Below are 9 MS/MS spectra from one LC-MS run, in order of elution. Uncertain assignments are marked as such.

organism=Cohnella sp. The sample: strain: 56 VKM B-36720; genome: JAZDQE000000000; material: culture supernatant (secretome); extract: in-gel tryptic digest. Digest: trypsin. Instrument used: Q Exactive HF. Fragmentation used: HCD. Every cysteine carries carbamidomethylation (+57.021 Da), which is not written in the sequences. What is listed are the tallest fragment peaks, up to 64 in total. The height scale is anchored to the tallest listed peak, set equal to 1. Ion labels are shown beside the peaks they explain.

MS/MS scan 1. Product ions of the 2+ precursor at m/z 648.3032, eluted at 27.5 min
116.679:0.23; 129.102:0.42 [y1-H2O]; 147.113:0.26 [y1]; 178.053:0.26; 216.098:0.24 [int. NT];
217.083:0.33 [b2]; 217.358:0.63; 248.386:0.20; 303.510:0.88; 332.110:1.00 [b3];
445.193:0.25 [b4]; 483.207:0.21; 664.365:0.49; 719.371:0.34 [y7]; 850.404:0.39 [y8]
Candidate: TDDLMNTDGKGK at M+1 (confidence 0.90)
Bonds covered: 5 of 11 | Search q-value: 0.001 | Source protein: 6-phosphogluconate dehydrogenase, decarboxylating (gndA, A0ABT6TKZ3) | Precursor neutral mass: 1294.592 Da (M+1 peak) | Order not shown by the fragments: T1-D2, N6-G11

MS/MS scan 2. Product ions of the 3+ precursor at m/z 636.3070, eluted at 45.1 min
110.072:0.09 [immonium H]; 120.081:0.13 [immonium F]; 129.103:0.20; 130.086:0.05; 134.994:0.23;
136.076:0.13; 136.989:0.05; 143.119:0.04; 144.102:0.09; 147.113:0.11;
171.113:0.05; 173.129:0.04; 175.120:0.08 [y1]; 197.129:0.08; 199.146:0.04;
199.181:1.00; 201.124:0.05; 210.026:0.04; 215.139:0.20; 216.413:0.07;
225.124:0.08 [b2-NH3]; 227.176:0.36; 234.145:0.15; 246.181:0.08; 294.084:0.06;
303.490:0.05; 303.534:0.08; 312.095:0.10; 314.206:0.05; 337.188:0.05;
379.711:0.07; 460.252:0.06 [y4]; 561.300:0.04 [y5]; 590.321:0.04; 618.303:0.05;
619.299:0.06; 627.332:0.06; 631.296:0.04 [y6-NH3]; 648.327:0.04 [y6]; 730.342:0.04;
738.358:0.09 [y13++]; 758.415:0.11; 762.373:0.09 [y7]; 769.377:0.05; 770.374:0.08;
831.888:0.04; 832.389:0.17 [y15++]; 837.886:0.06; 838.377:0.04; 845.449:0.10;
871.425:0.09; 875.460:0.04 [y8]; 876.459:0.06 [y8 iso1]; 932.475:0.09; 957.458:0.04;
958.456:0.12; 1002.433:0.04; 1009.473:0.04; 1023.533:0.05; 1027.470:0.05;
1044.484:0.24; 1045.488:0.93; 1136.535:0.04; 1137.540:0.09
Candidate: QLGMNDSHFINSTGLDR at M+2 (confidence 0.90)
Bonds covered: 8 of 16 | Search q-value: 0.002 | Source protein: serine-type D-Ala-D-Ala carboxypeptidase (KB449_30670, A0ABT6TR75) | Precursor neutral mass: 1905.899 Da (M+2 peak) | Order not shown by the fragments: Q1-L2, G3-M4, N5-F9, G14-D16

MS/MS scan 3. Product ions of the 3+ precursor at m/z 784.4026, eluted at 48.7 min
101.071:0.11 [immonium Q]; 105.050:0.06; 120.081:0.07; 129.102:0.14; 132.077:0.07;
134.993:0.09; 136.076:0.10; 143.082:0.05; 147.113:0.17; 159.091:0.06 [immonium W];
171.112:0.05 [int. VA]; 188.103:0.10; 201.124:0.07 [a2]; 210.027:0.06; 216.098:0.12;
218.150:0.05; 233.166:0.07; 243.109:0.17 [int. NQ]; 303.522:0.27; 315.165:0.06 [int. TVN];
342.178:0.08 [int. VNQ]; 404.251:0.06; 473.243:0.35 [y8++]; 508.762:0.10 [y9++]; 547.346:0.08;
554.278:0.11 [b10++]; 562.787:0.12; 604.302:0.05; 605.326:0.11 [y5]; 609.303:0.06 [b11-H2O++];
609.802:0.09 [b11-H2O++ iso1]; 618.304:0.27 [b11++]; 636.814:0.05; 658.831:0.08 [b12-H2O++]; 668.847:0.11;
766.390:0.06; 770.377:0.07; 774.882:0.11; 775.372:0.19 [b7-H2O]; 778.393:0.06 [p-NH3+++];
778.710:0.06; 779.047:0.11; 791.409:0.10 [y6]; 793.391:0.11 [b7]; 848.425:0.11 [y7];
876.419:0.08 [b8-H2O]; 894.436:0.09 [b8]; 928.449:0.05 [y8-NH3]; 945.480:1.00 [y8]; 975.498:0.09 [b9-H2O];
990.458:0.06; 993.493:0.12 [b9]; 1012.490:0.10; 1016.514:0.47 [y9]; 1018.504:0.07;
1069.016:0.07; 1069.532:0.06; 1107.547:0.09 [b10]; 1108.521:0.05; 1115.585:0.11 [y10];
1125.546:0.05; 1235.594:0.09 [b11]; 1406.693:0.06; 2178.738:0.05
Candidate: EVGEHQITVNQVAPGWTISER at M+1 (confidence 0.99)
Bonds covered: 10 of 20 | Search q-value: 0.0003 | Source protein: SDR family oxidoreductase (KB449_21850, A0ABT6TM16) | Precursor neutral mass: 2350.186 Da (M+1 peak) | Order not shown by the fragments: E1-I7, T17-R21

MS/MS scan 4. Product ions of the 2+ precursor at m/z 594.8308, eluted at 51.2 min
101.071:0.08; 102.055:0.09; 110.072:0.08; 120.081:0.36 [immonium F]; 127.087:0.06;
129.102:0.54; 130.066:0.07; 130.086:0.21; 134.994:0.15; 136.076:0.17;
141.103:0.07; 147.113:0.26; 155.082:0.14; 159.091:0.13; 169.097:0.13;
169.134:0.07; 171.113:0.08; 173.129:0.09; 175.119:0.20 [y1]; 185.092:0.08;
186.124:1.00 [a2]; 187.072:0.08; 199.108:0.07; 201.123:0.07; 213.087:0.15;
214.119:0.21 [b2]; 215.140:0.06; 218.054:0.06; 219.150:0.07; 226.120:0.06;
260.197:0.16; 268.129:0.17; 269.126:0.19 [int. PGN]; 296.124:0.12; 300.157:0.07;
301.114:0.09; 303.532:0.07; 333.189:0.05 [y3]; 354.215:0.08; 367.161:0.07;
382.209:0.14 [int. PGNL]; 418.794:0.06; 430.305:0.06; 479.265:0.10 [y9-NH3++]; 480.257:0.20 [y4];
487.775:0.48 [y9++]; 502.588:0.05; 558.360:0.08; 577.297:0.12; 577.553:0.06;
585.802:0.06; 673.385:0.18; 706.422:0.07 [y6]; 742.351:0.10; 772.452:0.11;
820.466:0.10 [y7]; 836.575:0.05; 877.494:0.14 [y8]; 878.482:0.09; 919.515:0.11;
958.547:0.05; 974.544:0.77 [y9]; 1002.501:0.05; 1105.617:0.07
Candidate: NVPGNLLFASR at M+1 (confidence 0.99)
Bonds covered: 7 of 10 | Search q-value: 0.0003 | Source protein: Glucose-6-phosphate 1-dehydrogenase (zwf, A0ABT6TML4) | Precursor neutral mass: 1187.647 Da (M+1 peak) | Order not shown by the fragments: N1-V2, A9-S10

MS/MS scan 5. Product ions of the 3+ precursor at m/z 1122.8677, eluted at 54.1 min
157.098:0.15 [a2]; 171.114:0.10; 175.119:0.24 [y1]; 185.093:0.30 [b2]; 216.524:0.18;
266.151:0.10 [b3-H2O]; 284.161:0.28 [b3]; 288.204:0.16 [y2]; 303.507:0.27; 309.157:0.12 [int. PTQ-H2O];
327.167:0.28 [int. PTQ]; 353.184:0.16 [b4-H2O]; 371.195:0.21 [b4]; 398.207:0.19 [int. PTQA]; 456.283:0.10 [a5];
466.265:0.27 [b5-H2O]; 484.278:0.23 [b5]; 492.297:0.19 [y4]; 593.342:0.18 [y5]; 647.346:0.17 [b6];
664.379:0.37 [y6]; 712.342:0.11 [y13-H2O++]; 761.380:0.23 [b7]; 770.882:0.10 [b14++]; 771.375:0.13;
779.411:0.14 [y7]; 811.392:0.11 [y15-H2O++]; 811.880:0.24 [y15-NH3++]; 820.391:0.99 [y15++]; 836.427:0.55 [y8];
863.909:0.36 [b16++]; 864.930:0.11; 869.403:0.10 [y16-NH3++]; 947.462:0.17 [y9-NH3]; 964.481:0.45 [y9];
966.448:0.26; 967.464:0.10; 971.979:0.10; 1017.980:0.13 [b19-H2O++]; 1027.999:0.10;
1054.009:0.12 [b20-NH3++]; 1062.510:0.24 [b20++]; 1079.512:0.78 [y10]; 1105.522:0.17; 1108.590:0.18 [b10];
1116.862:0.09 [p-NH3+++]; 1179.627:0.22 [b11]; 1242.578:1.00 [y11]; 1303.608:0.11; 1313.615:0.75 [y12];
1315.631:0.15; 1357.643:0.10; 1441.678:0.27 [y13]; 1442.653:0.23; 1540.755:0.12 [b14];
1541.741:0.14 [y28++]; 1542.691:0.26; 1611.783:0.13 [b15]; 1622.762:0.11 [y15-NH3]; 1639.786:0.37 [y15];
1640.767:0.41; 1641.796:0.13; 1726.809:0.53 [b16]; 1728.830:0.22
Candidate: SPVSLYNPHIATMEADPTQAYDQGDATGFIR at M+1 (confidence 0.99)
Bonds covered: 23 of 30 | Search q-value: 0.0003 | Precursor neutral mass: 3365.581 Da (M+1 peak) | Order not shown by the fragments: S1-P2, P8-I10, T12-E14, P17-T18, G28-F29

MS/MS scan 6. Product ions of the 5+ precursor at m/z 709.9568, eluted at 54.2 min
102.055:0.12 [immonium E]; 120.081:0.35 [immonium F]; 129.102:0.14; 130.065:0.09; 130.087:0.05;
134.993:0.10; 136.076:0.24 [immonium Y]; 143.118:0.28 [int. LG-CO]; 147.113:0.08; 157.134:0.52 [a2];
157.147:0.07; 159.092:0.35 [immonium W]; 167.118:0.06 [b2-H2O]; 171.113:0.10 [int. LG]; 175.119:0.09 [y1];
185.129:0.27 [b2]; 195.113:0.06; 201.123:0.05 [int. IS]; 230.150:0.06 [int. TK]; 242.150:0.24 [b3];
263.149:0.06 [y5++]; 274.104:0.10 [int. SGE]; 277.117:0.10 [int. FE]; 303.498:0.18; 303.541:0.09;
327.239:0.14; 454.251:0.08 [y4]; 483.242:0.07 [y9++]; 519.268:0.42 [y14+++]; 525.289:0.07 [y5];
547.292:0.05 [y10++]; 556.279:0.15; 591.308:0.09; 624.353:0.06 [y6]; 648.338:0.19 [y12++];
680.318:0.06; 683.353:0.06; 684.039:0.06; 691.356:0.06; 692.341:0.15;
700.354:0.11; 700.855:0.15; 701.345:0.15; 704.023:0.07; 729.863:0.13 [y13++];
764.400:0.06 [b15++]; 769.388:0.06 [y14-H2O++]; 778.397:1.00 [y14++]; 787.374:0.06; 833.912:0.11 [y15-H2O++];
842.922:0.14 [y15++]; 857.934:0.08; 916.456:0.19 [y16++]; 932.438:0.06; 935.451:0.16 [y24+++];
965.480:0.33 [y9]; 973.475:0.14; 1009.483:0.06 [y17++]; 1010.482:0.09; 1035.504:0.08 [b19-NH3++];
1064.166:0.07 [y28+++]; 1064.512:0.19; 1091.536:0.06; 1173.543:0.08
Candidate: ALGISGEIGTTHNLYWFEPYTTKPEDVAAAHR at M+1 (confidence 0.65); or ALGISGEIGTTHN(+0.98)LYWFEPYTTKPEDVAAAHR (confidence 0.30)
The 1 Da shift has two readings: isotope or deamidation.
Source protein: Beta-glucosidase (KB449_19710, A0ABT6TK43) | Precursor neutral mass: 3544.748 Da (M+1 peak)

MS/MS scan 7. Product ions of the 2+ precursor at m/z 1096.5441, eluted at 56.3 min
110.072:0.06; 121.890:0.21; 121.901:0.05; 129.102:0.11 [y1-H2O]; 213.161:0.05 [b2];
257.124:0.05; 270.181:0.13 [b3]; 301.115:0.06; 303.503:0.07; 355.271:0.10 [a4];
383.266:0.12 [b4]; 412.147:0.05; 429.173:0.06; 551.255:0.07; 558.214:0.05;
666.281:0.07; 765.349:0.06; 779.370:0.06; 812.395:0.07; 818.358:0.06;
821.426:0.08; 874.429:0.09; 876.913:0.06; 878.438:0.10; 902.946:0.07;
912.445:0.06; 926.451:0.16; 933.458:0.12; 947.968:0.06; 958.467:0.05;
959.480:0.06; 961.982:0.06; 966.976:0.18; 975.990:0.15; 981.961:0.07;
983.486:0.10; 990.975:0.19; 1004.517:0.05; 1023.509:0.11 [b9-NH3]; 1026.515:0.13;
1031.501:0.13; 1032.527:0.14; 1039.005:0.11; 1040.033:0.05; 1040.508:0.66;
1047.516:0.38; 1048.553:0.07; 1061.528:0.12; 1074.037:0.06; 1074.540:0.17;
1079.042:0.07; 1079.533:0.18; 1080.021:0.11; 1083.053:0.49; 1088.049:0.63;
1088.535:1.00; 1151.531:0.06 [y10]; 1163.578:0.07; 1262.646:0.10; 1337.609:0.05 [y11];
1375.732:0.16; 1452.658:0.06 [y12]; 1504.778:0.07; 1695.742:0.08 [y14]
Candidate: VLGLIDQDWDYNDGQQALK at M+1 (confidence 0.85)
Bonds covered: 7 of 18 | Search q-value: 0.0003 | Source protein: ABC transporter substrate-binding protein (KB449_06530, A0ABT6TDF9) | Precursor neutral mass: 2191.074 Da (M+1 peak) | Order not shown by the fragments: V1-L2, D6-Q7, D10-K19

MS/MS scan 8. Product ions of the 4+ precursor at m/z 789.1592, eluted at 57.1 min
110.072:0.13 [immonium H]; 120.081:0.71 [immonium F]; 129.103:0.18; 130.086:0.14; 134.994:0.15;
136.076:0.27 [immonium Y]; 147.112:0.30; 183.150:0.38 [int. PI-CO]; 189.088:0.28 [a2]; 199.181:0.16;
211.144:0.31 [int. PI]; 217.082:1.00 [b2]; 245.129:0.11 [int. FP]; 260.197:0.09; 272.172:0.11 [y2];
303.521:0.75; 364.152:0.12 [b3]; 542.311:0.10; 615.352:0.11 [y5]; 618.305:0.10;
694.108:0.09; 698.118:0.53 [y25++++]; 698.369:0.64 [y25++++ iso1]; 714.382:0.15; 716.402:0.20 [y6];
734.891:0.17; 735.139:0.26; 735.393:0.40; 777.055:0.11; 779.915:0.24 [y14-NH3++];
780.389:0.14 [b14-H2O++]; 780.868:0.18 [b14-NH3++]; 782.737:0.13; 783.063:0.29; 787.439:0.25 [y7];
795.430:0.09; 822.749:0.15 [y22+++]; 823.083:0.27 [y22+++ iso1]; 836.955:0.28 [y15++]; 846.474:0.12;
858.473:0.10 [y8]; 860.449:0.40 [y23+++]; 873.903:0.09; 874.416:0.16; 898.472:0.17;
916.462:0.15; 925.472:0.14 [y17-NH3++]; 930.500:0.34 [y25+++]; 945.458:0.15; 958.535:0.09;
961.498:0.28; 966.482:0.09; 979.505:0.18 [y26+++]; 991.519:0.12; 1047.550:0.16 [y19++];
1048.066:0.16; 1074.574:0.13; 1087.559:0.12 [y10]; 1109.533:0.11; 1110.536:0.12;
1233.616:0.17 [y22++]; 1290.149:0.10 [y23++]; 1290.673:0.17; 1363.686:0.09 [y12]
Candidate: SEFPILDQEINGHPLVYLDNAATSQKPR at M+1 (confidence 0.90)
Bonds covered: 13 of 27 | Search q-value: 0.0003 | Source protein: Cysteine desulfurase (KB449_07410, A0ABT6TD93) | Precursor neutral mass: 3152.608 Da (M+1 peak) | Order not shown by the fragments: S1-E2, P4-I5, D7-E9, I10-H13, P14-V16, Y17-L18, D19-N20, S24-K26, P27-R28

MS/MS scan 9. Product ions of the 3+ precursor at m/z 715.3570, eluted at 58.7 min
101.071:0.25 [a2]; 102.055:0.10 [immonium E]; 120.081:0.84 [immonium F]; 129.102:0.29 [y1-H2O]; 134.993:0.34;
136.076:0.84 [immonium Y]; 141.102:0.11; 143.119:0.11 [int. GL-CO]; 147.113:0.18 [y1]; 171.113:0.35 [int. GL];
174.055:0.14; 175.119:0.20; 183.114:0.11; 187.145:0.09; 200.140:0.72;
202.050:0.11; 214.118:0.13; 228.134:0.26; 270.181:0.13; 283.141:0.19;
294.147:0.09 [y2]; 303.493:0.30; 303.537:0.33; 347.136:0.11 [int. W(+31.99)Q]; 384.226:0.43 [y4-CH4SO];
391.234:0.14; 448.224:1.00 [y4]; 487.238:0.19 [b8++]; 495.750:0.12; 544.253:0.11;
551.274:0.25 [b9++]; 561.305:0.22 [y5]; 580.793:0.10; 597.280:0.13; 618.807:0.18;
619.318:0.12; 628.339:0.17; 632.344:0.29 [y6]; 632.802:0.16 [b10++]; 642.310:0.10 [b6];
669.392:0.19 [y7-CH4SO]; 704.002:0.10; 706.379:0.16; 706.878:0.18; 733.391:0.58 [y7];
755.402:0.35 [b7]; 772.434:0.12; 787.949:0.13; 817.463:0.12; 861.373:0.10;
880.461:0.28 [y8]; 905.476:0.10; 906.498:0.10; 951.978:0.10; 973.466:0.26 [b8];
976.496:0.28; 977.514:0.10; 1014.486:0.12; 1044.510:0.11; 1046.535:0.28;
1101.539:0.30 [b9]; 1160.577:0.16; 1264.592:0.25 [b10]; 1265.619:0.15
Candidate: AGLDREIW(+31.99)QYFTALPGM(+15.99)K (confidence 0.85)
Bonds covered: 11 of 17 | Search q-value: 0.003 | Precursor neutral mass: 2143.049 Da | Order not shown by the fragments: A1-E6, P15-G16